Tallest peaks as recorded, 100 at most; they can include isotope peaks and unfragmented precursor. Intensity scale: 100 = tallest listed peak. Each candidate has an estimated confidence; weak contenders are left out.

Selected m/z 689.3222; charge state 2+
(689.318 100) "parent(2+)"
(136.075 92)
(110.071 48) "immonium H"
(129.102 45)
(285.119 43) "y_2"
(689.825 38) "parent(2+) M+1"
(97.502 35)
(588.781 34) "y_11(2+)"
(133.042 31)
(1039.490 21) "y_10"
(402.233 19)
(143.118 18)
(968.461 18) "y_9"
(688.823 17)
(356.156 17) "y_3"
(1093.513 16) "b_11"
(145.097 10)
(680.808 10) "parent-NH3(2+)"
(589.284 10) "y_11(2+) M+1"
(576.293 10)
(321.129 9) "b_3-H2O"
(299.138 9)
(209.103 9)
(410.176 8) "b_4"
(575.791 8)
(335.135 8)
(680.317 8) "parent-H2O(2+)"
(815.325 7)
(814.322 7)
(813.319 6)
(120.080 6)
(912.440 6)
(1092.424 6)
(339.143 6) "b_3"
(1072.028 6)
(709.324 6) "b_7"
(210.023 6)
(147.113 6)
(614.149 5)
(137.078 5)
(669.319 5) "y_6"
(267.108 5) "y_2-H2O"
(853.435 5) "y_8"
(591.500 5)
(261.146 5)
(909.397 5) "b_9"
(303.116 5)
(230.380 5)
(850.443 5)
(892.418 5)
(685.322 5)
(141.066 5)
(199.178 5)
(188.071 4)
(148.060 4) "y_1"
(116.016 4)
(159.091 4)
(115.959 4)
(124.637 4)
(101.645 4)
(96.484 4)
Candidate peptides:
1) NSHADAIEALAHE (confident)
Molecular formula: C57H88N18O22
Matched intensity: 48%
Bonds covered: 9 of 12
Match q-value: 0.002
Measured neutral mass: 1376.630 Da
Stretches of unproven order: N1-S2, A6-I7, E8-A9

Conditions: Fragment ions were generated by HCD.